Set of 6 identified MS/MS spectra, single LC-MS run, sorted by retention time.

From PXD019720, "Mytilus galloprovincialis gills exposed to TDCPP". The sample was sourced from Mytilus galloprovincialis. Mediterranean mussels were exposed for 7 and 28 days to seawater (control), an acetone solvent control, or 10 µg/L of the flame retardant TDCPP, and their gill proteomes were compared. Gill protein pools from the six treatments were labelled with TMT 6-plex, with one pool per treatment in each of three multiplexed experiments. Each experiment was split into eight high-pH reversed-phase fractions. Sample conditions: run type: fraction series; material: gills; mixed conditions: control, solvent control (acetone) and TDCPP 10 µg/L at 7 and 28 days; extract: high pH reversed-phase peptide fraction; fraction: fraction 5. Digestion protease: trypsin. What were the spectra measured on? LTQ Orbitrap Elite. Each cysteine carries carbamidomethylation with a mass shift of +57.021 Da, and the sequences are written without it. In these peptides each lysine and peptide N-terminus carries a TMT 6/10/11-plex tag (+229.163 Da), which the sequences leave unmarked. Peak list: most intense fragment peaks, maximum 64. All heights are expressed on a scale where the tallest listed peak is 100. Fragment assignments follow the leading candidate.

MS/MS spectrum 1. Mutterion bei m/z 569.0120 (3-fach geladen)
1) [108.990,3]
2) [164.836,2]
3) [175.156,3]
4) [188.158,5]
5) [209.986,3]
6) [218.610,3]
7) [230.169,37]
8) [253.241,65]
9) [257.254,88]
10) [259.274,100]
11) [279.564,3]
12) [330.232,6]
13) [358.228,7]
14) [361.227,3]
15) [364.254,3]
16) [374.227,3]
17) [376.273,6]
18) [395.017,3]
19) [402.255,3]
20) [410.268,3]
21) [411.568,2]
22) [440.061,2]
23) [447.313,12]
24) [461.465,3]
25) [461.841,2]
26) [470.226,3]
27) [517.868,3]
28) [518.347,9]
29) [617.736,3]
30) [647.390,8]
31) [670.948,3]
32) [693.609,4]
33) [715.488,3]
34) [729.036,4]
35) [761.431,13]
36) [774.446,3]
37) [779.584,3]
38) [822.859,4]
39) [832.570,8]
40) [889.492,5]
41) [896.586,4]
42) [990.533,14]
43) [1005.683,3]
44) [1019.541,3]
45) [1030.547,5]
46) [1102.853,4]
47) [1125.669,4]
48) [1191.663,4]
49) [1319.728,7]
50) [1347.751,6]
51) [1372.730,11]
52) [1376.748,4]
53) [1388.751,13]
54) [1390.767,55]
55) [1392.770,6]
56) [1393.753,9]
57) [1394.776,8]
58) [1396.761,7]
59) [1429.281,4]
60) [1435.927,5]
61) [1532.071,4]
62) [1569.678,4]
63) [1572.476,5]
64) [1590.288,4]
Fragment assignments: 230.169: intact tag | 330.232: a1 | 358.228: b1 | 376.273: y1 | 447.313: y2 | 518.347: y3 | 647.390: y4 | 715.488: b2 | 761.431: y5 | 889.492: y6 | 990.533: y7
Proposed peptide: QKTQNEAAK
Chance of being right: 90%
Matched intensity: 18%

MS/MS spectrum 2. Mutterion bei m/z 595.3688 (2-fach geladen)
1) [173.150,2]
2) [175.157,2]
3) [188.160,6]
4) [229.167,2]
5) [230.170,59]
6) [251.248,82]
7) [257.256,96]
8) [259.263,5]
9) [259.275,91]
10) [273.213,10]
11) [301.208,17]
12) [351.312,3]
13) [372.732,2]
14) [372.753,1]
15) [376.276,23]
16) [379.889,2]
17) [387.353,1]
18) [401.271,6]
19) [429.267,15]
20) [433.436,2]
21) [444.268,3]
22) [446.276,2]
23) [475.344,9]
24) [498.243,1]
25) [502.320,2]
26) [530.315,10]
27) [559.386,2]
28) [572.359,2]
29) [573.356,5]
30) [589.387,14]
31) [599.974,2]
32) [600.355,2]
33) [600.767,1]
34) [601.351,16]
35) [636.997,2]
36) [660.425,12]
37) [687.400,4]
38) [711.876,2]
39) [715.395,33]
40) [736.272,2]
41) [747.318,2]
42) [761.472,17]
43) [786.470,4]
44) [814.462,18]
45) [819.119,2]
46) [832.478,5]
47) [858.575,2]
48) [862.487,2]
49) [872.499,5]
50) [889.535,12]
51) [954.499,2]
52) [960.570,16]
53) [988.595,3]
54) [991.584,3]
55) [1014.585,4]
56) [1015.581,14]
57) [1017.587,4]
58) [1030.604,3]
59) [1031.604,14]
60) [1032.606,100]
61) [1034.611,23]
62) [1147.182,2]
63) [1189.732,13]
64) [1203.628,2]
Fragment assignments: 230.170: intact tag | 273.213: a1 | 301.208: b1 | 376.276: y1 | 401.271: a2 | 429.267: b2 | 475.344: y2 | 502.320: a3 | 530.315: b3 | 572.359: y3-NH3 | 573.356: a4 | 589.387: y3 | 601.351: b4 | 660.425: y4 | 687.400: a5 | 715.395: b5 | 761.472: y5 | 786.470: a6 | 814.462: b6 | 872.499: y6-NH3 | 889.535: y6 | 1189.732: precursor
Proposed peptide: AQTANVK
Chance of being right: 99%
Matched intensity: 37%

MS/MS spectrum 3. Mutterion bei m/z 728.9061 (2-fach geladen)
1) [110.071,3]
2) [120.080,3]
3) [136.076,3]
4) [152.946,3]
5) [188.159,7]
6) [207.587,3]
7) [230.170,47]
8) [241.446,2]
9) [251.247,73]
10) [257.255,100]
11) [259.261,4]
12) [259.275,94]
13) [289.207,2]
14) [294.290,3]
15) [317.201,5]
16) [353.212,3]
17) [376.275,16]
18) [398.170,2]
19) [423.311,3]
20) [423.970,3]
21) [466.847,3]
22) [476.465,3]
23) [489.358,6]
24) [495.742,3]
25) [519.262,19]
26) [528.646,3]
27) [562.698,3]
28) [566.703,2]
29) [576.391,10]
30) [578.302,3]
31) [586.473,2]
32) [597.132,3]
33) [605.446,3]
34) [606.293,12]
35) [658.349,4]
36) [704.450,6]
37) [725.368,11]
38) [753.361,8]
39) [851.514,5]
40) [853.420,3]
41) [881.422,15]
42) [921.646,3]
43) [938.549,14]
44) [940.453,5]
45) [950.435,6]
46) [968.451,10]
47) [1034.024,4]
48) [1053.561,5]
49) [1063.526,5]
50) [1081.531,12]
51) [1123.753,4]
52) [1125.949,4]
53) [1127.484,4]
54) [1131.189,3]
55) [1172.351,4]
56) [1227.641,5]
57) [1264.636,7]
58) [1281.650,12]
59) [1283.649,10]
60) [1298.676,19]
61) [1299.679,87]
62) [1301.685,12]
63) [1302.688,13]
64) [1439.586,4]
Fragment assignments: 120.080: Imm-F | 230.170: intact tag | 289.207: a1 | 317.201: b1 | 376.275: y1 | 489.358: y2 | 519.262: b3 | 576.391: y3 | 578.302: a4 | 606.293: b4 | 704.450: y4 | 725.368: a5 | 753.361: b5 | 851.514: y5 | 853.420: a6 | 881.422: b6 | 938.549: y6 | 940.453: a7 | 950.435: b7-H2O | 968.451: b7 | 1063.526: b8-H2O | 1081.531: b8
Proposed peptide: SSDSFQSLK
Chance of being right: 99%
Matched intensity: 29%

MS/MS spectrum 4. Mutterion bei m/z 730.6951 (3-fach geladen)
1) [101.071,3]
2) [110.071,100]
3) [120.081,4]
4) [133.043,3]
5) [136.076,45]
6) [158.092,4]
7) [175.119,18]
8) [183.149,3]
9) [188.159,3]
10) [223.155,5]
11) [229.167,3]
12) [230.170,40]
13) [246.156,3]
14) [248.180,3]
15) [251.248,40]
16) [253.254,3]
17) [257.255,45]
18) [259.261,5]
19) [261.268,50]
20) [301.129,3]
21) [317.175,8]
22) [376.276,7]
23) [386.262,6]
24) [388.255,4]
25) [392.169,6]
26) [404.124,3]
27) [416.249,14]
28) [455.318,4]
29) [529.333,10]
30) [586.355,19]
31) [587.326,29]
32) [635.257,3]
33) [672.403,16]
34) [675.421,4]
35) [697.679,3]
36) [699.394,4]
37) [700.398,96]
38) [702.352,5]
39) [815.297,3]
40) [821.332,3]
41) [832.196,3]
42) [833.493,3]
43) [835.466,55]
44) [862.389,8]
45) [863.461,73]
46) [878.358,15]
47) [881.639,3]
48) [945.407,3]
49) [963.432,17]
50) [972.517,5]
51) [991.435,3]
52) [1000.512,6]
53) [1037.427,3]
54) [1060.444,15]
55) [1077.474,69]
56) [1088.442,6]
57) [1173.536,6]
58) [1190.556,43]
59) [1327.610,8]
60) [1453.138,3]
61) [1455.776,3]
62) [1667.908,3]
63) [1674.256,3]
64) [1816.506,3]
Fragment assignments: 101.071: Imm-Q | 110.071: Imm-H | 133.043: Imm-C(cam) | 136.076: Imm-Y | 158.092: y1-NH3 | 175.119: y1 | 230.170: intact tag | 246.156: y2 | 301.129: internal YH | 388.255: a1 | 404.124: internal CDQ | 416.249: b1 | 529.333: b2 | 586.355: b3 | 587.326: y5 | 672.403: a4 | 700.398: b4 | 702.352: y6 | 835.466: a5 | 862.389: y7 | 863.461: b5 | 963.432: y8 | 1000.512: b6 | 1060.444: y9-NH3 | 1077.474: y9 | 1173.536: y10-NH3 | 1190.556: y10 | 1327.610: y11
Proposed peptide: WLGNYHINTCDQNVAR
Chance of being right: 99%
Matched intensity: 72%

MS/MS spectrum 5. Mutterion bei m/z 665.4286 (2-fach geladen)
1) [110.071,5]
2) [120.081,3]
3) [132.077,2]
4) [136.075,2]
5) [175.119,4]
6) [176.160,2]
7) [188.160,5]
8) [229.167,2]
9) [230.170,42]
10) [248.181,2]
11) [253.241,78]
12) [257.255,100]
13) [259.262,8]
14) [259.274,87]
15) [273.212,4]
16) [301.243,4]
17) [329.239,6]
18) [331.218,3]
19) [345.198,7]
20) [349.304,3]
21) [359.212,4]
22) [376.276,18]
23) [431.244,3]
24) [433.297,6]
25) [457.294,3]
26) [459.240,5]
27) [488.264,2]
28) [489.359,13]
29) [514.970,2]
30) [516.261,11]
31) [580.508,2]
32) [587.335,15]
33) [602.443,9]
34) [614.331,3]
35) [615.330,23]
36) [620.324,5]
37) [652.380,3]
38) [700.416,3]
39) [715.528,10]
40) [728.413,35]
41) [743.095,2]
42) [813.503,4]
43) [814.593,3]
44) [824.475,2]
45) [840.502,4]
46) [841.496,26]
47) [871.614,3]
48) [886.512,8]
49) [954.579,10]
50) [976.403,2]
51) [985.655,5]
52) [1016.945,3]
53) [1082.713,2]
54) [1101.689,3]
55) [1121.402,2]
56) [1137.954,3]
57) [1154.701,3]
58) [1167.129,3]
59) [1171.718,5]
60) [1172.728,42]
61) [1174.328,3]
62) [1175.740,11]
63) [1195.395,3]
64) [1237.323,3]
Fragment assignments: 230.170: intact tag | 345.198: b1 | 376.276: y1 | 431.244: a2 | 459.240: b2 | 488.264: a3 | 489.359: y2 | 516.261: b3 | 587.335: a4 | 602.443: y3 | 615.330: b4 | 700.416: a5 | 715.528: y4 | 728.413: b5 | 813.503: a6 | 814.593: y5 | 824.475: b6-NH3 | 841.496: b6 | 871.614: y6 | 954.579: b7 | 985.655: y7
Proposed peptide: DNGVLIIK
Chance of being right: 99%
Matched intensity: 36%

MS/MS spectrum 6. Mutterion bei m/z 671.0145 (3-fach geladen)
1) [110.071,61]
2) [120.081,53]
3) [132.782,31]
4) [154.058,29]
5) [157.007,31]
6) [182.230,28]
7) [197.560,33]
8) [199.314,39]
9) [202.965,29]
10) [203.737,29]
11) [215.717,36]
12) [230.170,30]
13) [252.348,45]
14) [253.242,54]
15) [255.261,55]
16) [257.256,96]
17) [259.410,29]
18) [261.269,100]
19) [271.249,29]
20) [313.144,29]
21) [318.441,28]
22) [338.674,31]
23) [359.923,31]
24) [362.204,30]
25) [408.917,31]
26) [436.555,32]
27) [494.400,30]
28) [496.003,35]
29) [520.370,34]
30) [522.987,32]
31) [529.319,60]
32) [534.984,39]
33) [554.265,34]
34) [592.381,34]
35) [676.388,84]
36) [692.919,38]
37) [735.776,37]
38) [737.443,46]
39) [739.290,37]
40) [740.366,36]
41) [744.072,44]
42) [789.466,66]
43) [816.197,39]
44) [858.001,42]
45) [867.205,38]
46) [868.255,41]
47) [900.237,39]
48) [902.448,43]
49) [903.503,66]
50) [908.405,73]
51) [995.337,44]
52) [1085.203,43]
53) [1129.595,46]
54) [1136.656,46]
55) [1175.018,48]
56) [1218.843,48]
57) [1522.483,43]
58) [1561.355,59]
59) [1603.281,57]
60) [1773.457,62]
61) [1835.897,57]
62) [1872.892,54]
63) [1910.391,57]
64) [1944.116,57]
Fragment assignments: 120.081: Imm-F | 230.170: intact tag | 529.319: b3 | 676.388: b4 | 789.466: b5 | 903.503: b6 | 908.405: y9
Proposed peptide: GIEFLNSITSEGTSGNR
Chance of being right: 90%
Matched intensity: 15%